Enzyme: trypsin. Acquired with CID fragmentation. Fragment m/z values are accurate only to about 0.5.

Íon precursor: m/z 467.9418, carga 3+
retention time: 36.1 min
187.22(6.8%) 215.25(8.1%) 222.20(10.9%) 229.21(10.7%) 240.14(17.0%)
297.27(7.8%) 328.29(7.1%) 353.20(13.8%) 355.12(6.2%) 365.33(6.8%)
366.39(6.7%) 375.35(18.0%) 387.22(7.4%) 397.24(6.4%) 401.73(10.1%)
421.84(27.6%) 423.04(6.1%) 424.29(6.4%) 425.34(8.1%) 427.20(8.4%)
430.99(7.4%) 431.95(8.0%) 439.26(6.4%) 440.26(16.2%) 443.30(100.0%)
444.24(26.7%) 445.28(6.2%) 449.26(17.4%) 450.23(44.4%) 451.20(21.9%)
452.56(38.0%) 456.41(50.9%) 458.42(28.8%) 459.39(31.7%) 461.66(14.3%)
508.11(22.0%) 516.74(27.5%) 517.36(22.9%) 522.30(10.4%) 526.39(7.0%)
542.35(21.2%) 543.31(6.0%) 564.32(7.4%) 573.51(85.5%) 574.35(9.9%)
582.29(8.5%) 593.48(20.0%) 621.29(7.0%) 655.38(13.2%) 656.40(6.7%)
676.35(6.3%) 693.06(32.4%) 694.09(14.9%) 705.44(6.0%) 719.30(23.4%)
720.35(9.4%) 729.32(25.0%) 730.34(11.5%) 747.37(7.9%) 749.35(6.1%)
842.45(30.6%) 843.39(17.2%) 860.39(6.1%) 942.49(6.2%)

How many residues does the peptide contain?
12 residues in total.

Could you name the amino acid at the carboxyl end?
Lysine (K)

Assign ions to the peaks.
443.30 -> y4 | 222.20 -> y4²⁺ | 542.35 -> y5 +V | 655.38 -> y6 +L | 401.73 -> y7²⁺ +F | 452.56 -> y8²⁺ +T | 516.74 -> y9²⁺ +E | 573.51 -> y10²⁺ +L | 747.37 -> b6 | 860.39 -> b7 +L | 430.99 -> b7²⁺ | 240.14 -> b2-NH3 | 353.20 -> b3-NH3 | 582.29 -> b5-H2O | 729.32 -> b6-H2O | 365.33 -> b6-H2O²⁺ | 842.45 -> b7-H2O | 421.84 -> b7-H2O²⁺ | 942.49 -> b8-NH3 | 229.21 -> a2 | 425.34 -> y4-H2O or y11³⁺ | 444.24 -> y4 13C | 543.31 -> y5 13C | 656.40 -> y6 13C | 730.34 -> b6-H2O 13C | 843.39 -> b7-H2O 13C

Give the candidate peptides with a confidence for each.
* QQLETFLVPAKK 99%

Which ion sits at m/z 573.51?
At m/z 573.51 the ion is y10²⁺, which denotes the last 10 residues (LETFLVPAKK), charge 2+.

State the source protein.
28 kDa inner dynein arm light chain, axonemal (IDA4, Q39604), residues 232 to 243.

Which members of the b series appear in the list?
b6 and b7.

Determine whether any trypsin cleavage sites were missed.
1 (after K11).